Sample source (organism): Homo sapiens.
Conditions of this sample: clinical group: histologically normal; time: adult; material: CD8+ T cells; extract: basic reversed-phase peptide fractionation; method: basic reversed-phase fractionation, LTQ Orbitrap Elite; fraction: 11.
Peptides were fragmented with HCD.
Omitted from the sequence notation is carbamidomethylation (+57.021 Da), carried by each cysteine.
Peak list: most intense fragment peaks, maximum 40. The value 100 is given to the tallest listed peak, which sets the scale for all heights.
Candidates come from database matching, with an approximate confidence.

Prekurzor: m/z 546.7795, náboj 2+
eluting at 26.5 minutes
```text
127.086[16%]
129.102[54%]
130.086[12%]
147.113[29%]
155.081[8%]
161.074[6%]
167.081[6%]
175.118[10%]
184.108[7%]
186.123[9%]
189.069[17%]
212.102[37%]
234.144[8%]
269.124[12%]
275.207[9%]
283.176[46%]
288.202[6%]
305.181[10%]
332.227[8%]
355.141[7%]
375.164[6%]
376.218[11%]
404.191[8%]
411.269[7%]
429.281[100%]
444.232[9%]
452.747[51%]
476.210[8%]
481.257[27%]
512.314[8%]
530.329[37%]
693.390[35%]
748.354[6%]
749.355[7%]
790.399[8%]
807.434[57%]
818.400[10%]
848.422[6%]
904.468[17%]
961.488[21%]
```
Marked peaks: 147.113 y1; 275.207 y2; 332.227 y3; 429.281 y4; 530.329 y5; 693.390 y6; 807.434 y7; 452.747 y8²⁺; 481.257 y9²⁺; 189.069 b2; 129.102 y1-H2O; 130.086 y1-NH3; 411.269 y4-H2O; 512.314 y5-H2O; 444.232 y8-NH3²⁺; 161.074 a2; 127.086 internal GP-CO; 155.081 internal GP; 184.108 internal PN-CO; 186.123 internal GK; 212.102 internal PN; 269.124 internal GPN; 283.176 internal PGK; 375.164 internal PNY; 476.210 internal PNYT
Peptide: MGPNYTPGKK
Match confidence: 99%
Mods: none
Chemical formula: C48H77N13O14S
Theoretical neutral mass: 1091.5434 Da
Intensity explained: 81%
Protein: Elongation factor 2 (EEF2, P13639)
Residues: 430-439
Protein's organism: Homo sapiens
Neutral mass: 1091.544 Da
Residues whose order the peaks leave open: none